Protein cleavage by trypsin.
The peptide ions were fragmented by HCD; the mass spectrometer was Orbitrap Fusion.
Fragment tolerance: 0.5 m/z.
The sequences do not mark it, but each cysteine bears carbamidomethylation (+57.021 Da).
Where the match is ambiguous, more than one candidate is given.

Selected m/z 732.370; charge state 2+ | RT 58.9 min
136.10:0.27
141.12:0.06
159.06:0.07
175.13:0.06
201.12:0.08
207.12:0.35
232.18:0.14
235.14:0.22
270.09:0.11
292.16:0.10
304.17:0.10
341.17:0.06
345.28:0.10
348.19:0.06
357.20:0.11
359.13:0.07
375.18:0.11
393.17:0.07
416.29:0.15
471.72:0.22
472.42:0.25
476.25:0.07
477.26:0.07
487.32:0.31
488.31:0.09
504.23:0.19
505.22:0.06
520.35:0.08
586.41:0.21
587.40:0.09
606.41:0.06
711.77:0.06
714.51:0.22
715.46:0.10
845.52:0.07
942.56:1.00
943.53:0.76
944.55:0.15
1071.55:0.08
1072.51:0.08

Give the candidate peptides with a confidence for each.
AYGTEPMQVAALGR 99%

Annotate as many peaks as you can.
ion	m/z
y1	175.13
y2	232.18
y3	345.28
y4	416.29
y5	487.32
y6	586.41
y7	714.51
y8	845.52
y9	942.56
y9++	471.72
y10	1071.55
b2	235.14
b3	292.16
b4	393.17
y12-H2O++	606.41
b4-H2O	375.18
b5-H2O	504.23
a2	207.12
immonium Y	136.10
y5 isotope	488.31
y6 isotope	587.40
y7 isotope	715.46
y9 isotope	943.53

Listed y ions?
y1, y2, y3, y4, y5, y6, y7, y8, y9 and y10.